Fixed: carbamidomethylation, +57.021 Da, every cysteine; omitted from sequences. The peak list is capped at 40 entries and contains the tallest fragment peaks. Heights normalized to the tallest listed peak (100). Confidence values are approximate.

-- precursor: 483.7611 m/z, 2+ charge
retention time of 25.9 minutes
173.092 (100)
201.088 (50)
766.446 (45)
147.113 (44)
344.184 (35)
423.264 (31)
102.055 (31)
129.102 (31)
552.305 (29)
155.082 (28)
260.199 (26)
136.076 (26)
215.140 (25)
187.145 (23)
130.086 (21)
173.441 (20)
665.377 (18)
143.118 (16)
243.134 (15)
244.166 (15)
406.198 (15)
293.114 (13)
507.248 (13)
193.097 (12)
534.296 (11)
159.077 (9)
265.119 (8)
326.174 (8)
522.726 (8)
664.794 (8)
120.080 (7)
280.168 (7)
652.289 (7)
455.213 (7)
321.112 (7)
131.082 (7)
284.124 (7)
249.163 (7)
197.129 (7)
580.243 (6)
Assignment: AETLEYLK - 0.99
Modifications: none
Theoretical neutral mass: 965.5070 Da
Matched intensity: 79%
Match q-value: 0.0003
Source protein: Peptidase M20 domain-containing protein 2 (amaA, D5RD34)
Protein positions: 244-251
Species: Fusobacterium nucleatum
Neutral mass: 965.508 Da
Assignments: 147.113 y1+, 260.199 y2+, 423.264 y3+, 552.305 y4+, 665.377 y5+, 766.446 y6+, 201.088 b2+, 129.102 y1-H2O+, 130.086 y1-NH3+, 534.296 y4-H2O+, 284.124 b3-H2O+, 173.092 a2+, 187.145 internal TL-CO, 197.129 internal TL-H2O, 215.140 internal TL, 243.134 internal LE, 265.119 internal EY-CO, 293.114 internal EY, 326.174 internal ETL-H2O, 344.184 internal ETL, 406.198 internal LEY, 507.248 internal TLEY, 102.055 imm. E, 136.076 imm. Y

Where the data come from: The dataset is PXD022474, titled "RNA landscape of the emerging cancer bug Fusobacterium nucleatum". In terms of species, the sample is from Fusobacterium nucleatum subsp. nucleatum ATCC 23726. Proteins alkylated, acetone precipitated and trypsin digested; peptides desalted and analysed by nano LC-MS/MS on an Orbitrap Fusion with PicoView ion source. Sample details: strain: ATCC 23726. The protein sample was treated with trypsin for digestion. The mass spectrometer used was Orbitrap Fusion, with HCD as the fragmentation method.